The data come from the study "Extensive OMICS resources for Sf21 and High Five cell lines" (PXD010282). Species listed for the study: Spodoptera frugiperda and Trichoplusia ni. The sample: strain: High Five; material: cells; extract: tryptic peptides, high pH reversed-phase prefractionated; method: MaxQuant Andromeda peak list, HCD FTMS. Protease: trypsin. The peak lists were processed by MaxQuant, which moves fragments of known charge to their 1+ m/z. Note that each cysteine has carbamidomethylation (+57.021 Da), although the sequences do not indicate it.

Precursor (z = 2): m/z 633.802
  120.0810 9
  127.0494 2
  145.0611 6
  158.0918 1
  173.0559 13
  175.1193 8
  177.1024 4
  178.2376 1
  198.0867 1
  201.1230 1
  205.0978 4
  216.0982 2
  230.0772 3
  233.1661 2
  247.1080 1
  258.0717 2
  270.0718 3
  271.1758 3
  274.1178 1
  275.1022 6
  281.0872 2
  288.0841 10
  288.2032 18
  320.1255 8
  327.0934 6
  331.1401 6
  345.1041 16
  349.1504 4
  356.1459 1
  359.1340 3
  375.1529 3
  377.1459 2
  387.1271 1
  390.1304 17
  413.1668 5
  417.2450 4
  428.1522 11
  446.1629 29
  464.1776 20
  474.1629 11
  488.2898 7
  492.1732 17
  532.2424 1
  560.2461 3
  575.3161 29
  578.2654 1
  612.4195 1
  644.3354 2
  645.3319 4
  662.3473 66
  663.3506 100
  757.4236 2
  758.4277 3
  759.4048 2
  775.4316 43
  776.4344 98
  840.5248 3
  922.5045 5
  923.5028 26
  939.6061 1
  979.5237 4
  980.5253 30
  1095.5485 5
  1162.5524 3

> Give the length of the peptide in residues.
Number of residues: 12.

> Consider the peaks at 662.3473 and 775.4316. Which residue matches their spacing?
The spacing comes out at 113.0843. That corresponds to leucine or isoleucine (L/I), residue mass 113.0841.

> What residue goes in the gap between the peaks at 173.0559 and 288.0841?
That is a gap of 115.0282, so it matches asparagine (N) with deamidation (residue mass 115.0269).

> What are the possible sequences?
DGN(deam)GFISSAELR
Estimated confidence: very high, 99%
Other contenders: none close

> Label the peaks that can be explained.
y_1: 175.1193
y_2: 288.2032
y_3: 417.2450
y_5: 575.3161
y_6: 662.3473
y_7: 775.4316
y_8: 922.5045
y_9: 979.5237
b_2: 173.0559
b_3: 288.0841
b_4: 345.1041
b_5: 492.1732
y_1-NH3: 158.0918
y_2-NH3: 271.1758
y_6-H2O: 644.3354
y_7-H2O: 757.4236
b_3-H2O: 270.0718
b_4-H2O: 327.0934
b_5-H2O: 474.1629
a_2: 145.0611
a_5: 464.1776
internal-GF-CO: 177.1024
internal-IS: 201.1230
internal-GF: 205.0978
internal-GN(deam)G: 230.0772
internal-N(deam)GF: 320.1255
internal-SSAE: 375.1529
internal-GN(deam)GF: 377.1459
F immonium: 120.0810

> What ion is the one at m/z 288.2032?
Ion: y_2. m/z: 288.2032. Corresponds to the last 2 residues (LR), charge 1+.

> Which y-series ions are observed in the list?
y1, y2, y3, y5, y6, y7, y8 and y9.

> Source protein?
Myosin-2 essential light chain isoform X1 (LOC126912641, A0A2H1WKS5, Spodoptera frugiperda), residues 101 to 112; it is shared, with other genes numbering 1.